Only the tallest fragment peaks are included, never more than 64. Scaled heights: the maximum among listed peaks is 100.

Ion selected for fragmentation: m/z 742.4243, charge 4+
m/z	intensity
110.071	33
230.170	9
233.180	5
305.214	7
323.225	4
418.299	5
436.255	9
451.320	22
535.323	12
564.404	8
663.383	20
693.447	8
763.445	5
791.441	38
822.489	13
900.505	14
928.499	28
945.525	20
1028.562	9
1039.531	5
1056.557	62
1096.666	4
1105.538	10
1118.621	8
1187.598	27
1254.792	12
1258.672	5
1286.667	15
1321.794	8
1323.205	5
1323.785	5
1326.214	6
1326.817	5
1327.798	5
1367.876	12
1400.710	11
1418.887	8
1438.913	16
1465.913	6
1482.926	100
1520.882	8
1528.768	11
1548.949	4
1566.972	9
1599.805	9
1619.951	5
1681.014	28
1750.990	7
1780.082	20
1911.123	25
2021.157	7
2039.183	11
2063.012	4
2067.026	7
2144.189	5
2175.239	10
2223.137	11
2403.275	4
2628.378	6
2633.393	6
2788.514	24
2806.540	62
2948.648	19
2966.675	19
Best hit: (tmtpro)-MVQQHQMVNQALK(tmtpro)EEIK(tmtpro) (0.99)
Modified residues: a TMTpro tag on the N-terminus, a TMTpro tag on K13 and a TMTpro tag on K17; Elemental formula: C111[13C]21H223N29[15N]6O36S2; Calculated monoisotopic mass: 2965.6663 Da; Bonds covered: 16 of 16; Protein: BolA family member 3 (Bola3, A0ABK0LLV6); Species: Rattus norvegicus; Observed mass: 2965.668 Da; Stretches of unproven order: none
Annotation: Imm-H 110.071, tag ion 305.214, b1+ 436.255, y1+ 451.320, b2+ 535.323, y2+ 564.404, b3+ 663.383, y3+ 693.447, a4+ 763.445, b4+ 791.441, y4+ 822.489, a5+ 900.505, b5+ 928.499, a6+ 1028.562, b6-NH3+ 1039.531, b6+ 1056.557, b7+ 1187.598, y5+ 1254.792, a8+ 1258.672, b8+ 1286.667, y6+ 1367.876, b9+ 1400.710, y7+ 1438.913, b10+ 1528.768, y8-H2O+ 1548.949, y8+ 1566.972, b11+ 1599.805, y9+ 1681.014, y10+ 1780.082, y11+ 1911.123, y12-H2O+ 2021.157, y12+ 2039.183, b15+ 2403.275, precursor+ 2966.675

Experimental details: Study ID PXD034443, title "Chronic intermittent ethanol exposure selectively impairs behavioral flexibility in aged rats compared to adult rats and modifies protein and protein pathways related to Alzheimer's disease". Sample source (organism): Rattus norvegicus. Experimental condition: material: hippocampus; time: aged (70 weeks old at start); tmt mix: ethanol gavage and water gavage rats; fraction: 8. The sample was digested using trypsin. The mass spectrometer used for acquisition was Q Exactive HF.